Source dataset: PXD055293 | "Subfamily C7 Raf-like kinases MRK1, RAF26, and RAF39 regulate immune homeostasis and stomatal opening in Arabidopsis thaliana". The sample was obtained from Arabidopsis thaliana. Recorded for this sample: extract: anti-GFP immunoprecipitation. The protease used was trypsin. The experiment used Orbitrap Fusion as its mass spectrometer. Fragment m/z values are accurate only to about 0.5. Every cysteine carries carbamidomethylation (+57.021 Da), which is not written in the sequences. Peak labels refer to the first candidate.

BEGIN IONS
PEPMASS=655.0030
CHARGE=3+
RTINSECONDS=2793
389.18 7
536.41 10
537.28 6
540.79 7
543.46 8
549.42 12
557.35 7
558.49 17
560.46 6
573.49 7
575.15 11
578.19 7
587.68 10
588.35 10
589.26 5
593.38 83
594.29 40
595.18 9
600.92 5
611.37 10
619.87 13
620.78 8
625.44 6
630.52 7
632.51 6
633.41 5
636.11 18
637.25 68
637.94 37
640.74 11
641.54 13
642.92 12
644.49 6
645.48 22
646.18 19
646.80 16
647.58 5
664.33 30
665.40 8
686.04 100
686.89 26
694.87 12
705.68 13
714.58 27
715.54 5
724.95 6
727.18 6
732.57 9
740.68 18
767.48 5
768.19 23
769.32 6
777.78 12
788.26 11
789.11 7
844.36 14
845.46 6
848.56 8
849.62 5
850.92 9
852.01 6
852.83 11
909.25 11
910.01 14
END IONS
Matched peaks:
- y4, 536.41
- y5, 593.38
- y6, 664.33
- y8, 848.56
- b10²⁺, 558.49
- b13²⁺, 686.04
- b14²⁺, 714.58
- b15²⁺, 788.26
- b17²⁺, 909.25
- y5+i, 594.29
- y6+i, 665.40
- y8+i, 849.62
Interpretation: REVPSSWDSAALAGFIEK
Chance of being right: 90%
Chemical formula: C88H135N23O28 | Theoretical neutral mass: 1961.9847 Da | Measured neutral mass: 1961.987 Da | Order taken from the database: R1-A10, A11-L12, I16-E17